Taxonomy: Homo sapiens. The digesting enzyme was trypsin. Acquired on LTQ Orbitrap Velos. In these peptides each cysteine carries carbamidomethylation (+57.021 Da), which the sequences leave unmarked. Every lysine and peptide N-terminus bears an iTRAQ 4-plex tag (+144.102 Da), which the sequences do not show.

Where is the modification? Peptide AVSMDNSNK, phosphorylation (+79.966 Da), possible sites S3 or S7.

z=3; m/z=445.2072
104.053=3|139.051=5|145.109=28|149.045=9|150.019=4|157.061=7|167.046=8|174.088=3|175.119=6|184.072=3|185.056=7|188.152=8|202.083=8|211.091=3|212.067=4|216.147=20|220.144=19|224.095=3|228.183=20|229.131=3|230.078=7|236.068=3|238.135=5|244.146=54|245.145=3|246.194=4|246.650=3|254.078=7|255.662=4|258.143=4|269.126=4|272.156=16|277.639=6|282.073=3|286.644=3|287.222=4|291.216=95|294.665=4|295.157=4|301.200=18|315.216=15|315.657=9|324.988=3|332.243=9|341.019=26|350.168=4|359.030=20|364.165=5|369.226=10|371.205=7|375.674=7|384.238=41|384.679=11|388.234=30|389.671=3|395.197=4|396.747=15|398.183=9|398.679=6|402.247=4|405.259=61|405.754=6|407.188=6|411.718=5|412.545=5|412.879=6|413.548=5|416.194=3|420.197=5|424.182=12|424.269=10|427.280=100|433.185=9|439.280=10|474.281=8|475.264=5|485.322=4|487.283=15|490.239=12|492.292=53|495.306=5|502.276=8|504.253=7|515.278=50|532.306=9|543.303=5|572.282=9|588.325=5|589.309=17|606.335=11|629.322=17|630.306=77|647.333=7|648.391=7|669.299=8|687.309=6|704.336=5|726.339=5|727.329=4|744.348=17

Ion evidence (y3++ at 246.650, y3 at 492.292 and y4 at 606.335) fits S3, not S7. The answer is S3, corresponding to AVS(+79.97)MDNSNK.

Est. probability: 0.99
Fragment assignments:
ion	m/z
M immonium	104.05
tag ion	145.11
internal NS-CO	174.09
internal NS-H2O	184.07
a1	188.15
internal NS	202.08
b1	216.15
internal DN	230.08
y3-NH3++	238.14
y3++	246.65
a2	287.22
y1	291.22
y4-H2O++	294.67
y4-NH3++	295.16
b2	315.22
b3-H3PO4	384.24
y2-NH3	388.23
y2	405.26
p-H3PO4+++	412.55
p-H3PO4+++ isotope	412.88
y3-H2O	474.28
y3-NH3	475.26
y3	492.29
b4-H3PO4	515.28
y4-H2O	588.33
y4-NH3	589.31
y4	606.34
b5-H3PO4	630.31
y5-NH3	704.34
b6-H3PO4	744.35